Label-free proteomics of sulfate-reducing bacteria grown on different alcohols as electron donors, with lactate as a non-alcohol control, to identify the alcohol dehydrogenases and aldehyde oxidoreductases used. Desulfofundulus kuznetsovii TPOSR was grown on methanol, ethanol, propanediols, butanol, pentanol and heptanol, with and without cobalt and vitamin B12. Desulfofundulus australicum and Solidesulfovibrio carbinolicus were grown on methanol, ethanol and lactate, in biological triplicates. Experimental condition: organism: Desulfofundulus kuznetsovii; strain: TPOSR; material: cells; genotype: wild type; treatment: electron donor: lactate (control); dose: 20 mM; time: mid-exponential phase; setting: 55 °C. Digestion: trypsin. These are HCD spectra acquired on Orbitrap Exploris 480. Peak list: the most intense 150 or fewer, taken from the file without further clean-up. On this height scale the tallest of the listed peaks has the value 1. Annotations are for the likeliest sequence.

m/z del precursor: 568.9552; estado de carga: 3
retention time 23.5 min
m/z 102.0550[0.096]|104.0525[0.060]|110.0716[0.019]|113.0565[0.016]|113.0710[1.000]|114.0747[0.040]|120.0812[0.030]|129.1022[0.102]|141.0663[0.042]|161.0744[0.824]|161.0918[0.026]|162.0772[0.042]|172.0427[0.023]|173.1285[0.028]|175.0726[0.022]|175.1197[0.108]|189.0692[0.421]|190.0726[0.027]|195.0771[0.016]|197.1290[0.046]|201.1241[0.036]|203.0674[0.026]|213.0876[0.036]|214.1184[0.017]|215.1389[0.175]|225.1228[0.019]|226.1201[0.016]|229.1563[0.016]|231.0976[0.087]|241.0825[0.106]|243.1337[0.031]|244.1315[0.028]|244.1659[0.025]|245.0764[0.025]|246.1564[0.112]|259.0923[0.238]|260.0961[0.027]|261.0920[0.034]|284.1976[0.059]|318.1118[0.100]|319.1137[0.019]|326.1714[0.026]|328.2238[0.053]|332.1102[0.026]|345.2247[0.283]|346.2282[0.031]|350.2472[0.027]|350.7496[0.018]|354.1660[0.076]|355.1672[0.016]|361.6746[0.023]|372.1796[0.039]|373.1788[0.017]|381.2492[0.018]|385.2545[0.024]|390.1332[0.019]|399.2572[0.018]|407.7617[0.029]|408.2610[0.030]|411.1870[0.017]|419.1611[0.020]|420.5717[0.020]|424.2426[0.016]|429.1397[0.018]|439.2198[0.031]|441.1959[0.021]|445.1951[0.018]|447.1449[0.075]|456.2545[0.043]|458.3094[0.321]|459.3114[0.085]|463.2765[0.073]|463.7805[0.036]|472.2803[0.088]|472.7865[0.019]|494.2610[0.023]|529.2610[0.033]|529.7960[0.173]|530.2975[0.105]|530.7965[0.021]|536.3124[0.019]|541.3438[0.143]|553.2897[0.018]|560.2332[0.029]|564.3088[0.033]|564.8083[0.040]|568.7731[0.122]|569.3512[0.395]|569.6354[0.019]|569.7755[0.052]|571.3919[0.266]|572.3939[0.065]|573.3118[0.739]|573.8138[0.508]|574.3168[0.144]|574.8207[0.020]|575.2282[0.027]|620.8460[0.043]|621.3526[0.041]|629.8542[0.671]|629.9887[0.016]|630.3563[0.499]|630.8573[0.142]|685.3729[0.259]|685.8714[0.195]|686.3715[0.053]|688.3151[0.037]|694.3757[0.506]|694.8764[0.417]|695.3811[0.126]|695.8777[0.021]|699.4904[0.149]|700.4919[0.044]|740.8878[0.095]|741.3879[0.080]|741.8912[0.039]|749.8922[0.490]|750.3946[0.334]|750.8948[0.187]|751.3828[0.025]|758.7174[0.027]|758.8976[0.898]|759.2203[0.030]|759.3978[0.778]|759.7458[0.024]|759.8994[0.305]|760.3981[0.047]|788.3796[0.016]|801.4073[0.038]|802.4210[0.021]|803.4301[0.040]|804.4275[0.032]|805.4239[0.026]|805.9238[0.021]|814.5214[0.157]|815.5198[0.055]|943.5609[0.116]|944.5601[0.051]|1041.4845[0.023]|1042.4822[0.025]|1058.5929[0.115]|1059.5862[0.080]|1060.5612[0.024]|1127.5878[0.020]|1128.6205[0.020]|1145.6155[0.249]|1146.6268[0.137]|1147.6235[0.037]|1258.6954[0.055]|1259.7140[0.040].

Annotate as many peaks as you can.
- 102.0550: imm(E)
- 104.0525: imm(M)
- 161.0744: a2+
- 162.0772: a2+ 13C
- 173.1285: internal LS-CO
- 175.0726: internal SD-CO
- 175.1197: y1+
- 189.0692: b2+
- 190.0726: b2+ 13C
- 201.1241: internal LS
- 203.0674: internal SD
- 215.1389: internal EL-CO
- 225.1228: internal EL-H2O
- 231.0976: internal EE-CO
- 241.0825: internal EE-H2O
- 243.1337: internal EL
- 244.1315: internal DK
- 245.0764: internal DE
- 246.1564: y2+
- 259.0923: internal EE
- 260.0961: internal EE 13C
- 261.0920: internal ME
- 284.1976: internal IVA
- 318.1118: b3+
- 319.1137: b3+ 13C
- 332.1102: internal SDE
- 345.2247: y3+
- 346.2282: y3+ 13C
- 350.2472: y6++
- 350.7496: y6++ 13C
- 354.1660: internal EEL-H2O
- 355.1672: internal EEL-H2O 13C
- 372.1796: internal EEL
- 390.1332: internal MEE
- 407.7617: y7++
- 408.2610: y7++ 13C
- 429.1397: b4-H2O+
- 445.1951: internal ELSD
- 458.3094: y4+
- 459.3114: y4+ 13C
- 463.2765: y8-H2O++
- 463.7805: y8-H2O++ 13C
- 472.2803: y8++
- 472.7865: y8++ 13C
- 529.7960: y9++
- 530.2975: y9++ 13C
- 530.7965: y9++ 13C2
- 560.2332: b5+
- 564.3088: y10-H2O++
- 564.8083: y10-H2O++ 13C
- 571.3919: y5+
- 572.3939: y5+ 13C
- 573.3118: y10++
- 573.8138: y10++ 13C
- 574.3168: y10++ 13C2
- 574.8207: y10++ 13C3
- 620.8460: y11-H2O++
- 621.3526: y11-H2O++ 13C
- 629.8542: y11++
- 630.3563: y11++ 13C
- 630.8573: y11++ 13C2
- 685.3729: y12-H2O++
- 685.8714: y12-H2O++ 13C
- 686.3715: y12-H2O++ 13C2
- 694.3757: y12++
- 694.8764: y12++ 13C
- 695.3811: y12++ 13C2
- 695.8777: y12++ 13C3
- 699.4904: y6+
- 700.4919: y6+ 13C
- 749.8922: y13-H2O++
- 750.3946: y13-H2O++ 13C
- 750.8948: y13-H2O++ 13C2
- 758.8976: y13++
- 759.3978: y13++ 13C
- 759.8994: y13++ 13C2
- 760.3981: y13++ 13C3
- 814.5214: y7+
- 815.5198: y7+ 13C
- 943.5609: y8+
- 944.5601: y8+ 13C
- 1058.5929: y9+
- 1145.6155: y10+
- 1146.6268: y10+ 13C
- 1147.6235: y10+ 13C2
- 1258.6954: y11+

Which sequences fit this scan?
GMEELSDEDKLIVAR (confidence 99%)

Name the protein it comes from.
ATP synthase subunit beta (atpD, A0A6N7IV67, Desulfofundulus thermobenzoicus), residues 381 to 395; number of other genes with the same peptide: 1.